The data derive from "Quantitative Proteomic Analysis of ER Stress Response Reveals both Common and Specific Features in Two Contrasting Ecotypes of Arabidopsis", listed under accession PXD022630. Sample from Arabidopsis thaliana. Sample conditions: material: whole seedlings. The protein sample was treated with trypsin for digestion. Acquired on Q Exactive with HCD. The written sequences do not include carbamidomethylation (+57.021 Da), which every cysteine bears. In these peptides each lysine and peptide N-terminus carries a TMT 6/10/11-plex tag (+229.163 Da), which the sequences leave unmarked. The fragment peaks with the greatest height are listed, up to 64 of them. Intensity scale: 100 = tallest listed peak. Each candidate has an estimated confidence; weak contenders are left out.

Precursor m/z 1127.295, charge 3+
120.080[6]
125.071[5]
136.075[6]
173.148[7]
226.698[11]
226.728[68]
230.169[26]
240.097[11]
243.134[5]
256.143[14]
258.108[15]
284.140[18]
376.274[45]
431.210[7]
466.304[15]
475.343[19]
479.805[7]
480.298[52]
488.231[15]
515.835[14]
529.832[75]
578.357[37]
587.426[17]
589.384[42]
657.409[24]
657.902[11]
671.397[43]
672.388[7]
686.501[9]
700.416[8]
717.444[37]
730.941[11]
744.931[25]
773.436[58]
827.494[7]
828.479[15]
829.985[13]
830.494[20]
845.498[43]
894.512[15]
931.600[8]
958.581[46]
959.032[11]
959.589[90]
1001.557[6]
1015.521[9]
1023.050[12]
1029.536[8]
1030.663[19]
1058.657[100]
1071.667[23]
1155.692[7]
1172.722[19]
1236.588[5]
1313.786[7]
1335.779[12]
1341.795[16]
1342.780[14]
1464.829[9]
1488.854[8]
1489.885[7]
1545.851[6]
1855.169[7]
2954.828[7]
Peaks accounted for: [(120.080, "Imm-F"), (136.075, "Imm-Y"), (230.169, "cleaved tag"), (240.097, "EQ-H2O internal"), (243.134, "IE internal"), (256.143, "PW-CO internal"), (258.108, "EQ internal"), (284.140, "PW internal"), (376.274, "y_1"), (431.210, "PWF internal"), (475.343, "y_2"), (480.298, "b_5^2"), (488.231, "PWFG internal"), (529.832, "b_6^2"), (578.357, "b_7^2"), (587.426, "b_1"), (589.384, "y_3"), (671.397, "b_8^2"), (686.501, "b_2"), (700.416, "y_4-NH3"), (717.444, "y_4"), (744.931, "b_9^2"), (773.436, "b_10^2"), (828.479, "y_5-NH3"), (829.985, "b_11^2"), (830.494, "b_11^2+i"), (845.498, "y_5"), (894.512, "b_12^2"), (931.600, "a_5"), (958.581, "y_6"), (959.589, "b_5"), (1023.050, "b_14^2"), (1030.663, "a_6"), (1058.657, "b_6"), (1071.667, "y_7"), (1172.722, "y_8"), (1313.786, "a_8"), (1335.779, "y_9"), (1341.795, "b_8"), (1342.780, "b_8+i"), (1464.829, "y_10"), (1488.854, "b_9")]
Top candidate: KVSGEVPWFGIEQEYTLLQQNVK
Conf.: firm, 99%
Modified residues: only the fixed ones | Chemical formula: C148[13C]12H250N33[15N]3O43 | Theoretical neutral mass: 3378.8796 Da | Cleavages seen: 20 of 22 | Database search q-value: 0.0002